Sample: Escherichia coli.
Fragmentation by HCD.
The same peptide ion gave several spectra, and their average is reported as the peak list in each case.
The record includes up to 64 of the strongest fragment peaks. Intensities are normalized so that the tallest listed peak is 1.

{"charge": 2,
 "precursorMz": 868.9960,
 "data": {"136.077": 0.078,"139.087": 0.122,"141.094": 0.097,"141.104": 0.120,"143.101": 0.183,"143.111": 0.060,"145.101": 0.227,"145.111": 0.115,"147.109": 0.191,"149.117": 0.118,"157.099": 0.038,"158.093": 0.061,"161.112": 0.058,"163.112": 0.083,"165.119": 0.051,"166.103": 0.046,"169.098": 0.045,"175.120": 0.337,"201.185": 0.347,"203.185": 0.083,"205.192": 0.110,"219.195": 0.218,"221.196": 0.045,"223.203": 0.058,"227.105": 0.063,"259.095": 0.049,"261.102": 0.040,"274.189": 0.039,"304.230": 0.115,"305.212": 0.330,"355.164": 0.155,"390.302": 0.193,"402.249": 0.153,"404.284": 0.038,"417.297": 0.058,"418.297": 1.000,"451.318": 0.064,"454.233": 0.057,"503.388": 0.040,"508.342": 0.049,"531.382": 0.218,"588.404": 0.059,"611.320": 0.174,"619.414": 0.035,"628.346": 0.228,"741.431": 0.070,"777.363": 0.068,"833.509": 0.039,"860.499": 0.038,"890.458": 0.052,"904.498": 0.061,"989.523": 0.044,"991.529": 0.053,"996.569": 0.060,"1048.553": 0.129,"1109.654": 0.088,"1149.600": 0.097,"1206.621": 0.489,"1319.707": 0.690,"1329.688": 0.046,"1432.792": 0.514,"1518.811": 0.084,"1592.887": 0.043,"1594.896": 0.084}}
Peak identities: {"y1 +R": 175.120, "y2 +V": 274.189, "y3 +Q": 402.249, "y5 +PE": 628.346, "y6 +L": 741.431, "y7 +Y": 904.498, "y8 +S": 991.529, "y9 +G": 1048.553, "y10 +T": 1149.600, "y11 +G": 1206.621, "y12 +I": 1319.707, "b1 +(itraq8)-I": 418.297, "b2 +I": 531.382, "b3 +G": 588.404, "b6 +TGS": 833.509, "b7 +Y": 996.569, "b8 +L": 1109.654, "y1-NH3": 158.093, "y5-NH3": 611.320, "a1": 390.302, "a2": 503.388, "int PE": 227.105, "int PEQ": 355.164, "int PEQV": 454.233, "immonium Y": 136.077, "whole tag": 305.212}
Best match: (itraq8)-IIGTGSYLPEQVR
ID confidence: almost certain, 99%
Monoisotopic mass: 1735.9775 Da
Explained intensity: 56%
Bond coverage: 11 of 12
Protein match: Beta-ketoacyl-[acyl-carrier-protein] synthase III (fabH, P0A6R0)
Location: 5-17
Protein's organism: Escherichia coli
Order taken from the database: P9-E10